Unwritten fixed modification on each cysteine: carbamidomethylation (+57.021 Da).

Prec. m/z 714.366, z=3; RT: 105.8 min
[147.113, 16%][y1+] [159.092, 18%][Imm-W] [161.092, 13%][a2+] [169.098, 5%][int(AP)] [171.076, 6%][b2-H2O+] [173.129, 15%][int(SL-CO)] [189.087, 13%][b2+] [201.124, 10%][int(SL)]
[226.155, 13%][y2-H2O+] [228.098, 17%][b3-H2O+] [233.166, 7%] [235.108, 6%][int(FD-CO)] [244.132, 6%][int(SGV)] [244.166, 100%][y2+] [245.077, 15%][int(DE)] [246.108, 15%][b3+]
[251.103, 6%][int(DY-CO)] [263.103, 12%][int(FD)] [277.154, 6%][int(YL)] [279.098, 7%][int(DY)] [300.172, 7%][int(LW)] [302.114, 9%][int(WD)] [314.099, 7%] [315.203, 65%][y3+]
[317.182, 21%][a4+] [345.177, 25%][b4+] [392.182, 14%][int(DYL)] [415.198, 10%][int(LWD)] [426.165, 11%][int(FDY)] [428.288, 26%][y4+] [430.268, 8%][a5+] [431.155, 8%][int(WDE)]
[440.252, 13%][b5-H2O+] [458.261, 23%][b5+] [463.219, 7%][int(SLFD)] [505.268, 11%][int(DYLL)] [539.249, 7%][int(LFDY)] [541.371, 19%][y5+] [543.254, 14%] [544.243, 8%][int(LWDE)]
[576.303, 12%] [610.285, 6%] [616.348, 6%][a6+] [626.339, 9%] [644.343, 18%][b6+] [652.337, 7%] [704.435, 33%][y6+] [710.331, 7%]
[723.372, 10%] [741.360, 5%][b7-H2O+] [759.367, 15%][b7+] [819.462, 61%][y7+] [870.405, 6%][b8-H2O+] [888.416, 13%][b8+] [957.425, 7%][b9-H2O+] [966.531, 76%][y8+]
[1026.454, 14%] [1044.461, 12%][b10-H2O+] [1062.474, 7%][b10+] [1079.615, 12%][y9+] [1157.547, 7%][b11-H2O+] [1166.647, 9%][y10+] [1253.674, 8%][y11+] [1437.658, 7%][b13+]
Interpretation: TSGVLWDESSLFDYLLAPK 0.99
Modifications: none
Theoretical neutral mass: 2140.0728 Da
Share of listed intensity explained: 91%
Backbone bonds with an ion: 17 of 18
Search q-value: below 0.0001
Neutral mass: 2140.076 Da

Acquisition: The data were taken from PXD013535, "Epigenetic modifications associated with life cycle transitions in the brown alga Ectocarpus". The sample originates from Ectocarpus siliculosus. Recorded for this sample: strain: Ec32; material: histones from isolated nuclei; extract: acid-extracted histones, SDS-PAGE gel band, protease digest. Proteolytic enzyme: trypsin. Data were collected with HCD fragmentation on Q Exactive HF-X.